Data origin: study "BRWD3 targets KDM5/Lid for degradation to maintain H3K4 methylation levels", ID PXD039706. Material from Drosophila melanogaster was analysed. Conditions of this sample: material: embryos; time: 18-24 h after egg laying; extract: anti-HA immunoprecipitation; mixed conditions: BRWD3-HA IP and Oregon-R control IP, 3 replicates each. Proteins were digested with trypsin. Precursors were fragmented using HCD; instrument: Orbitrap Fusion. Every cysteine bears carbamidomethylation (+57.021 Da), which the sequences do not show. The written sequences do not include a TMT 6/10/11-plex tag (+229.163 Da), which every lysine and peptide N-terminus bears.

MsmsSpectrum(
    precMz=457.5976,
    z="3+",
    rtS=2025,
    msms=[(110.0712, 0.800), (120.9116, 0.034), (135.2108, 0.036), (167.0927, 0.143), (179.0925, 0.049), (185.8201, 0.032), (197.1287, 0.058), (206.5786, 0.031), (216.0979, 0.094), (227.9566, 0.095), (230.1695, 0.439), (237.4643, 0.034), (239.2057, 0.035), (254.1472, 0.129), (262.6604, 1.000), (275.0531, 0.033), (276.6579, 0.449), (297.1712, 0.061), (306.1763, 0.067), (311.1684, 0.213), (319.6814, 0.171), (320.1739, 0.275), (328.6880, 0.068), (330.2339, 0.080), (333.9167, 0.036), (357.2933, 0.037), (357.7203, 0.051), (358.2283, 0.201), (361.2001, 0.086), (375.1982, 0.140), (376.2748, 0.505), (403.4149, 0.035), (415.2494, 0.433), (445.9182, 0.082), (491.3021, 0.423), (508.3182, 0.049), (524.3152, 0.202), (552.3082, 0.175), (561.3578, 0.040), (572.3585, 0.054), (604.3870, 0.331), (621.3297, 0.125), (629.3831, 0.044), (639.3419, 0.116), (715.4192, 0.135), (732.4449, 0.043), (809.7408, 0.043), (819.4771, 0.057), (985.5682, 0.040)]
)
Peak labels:
- 110.0712: imm H
- 216.0979: int. SQ
- 230.1695: intact tag
- 276.6579: b3^2
- 311.1684: b4-18^2
- 320.1739: b4^2
- 330.2339: a1
- 357.7203: y4-18^2
- 358.2283: b1
- 375.1982: b5-18^2
- 376.2748: y1
- 415.2494: b2
- 491.3021: y2
- 524.3152: a3
- 552.3082: b3
- 604.3870: y3
- 621.3297: b4-18
- 639.3419: b4
- 715.4192: y4-17
- 732.4449: y4
- 819.4771: y5
Leading candidate: QGHSQLDK, probability 99%
PTMs: only the fixed ones
Theoretical neutral mass: 1369.7720 Da
Mass error: -0.7 ppm
Intensity explained: 67%
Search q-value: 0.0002
Protein: Karst, isoform E (kst, A8JNJ6)
Neutral mass: 1369.771 Da
Residues whose order the peaks leave open: none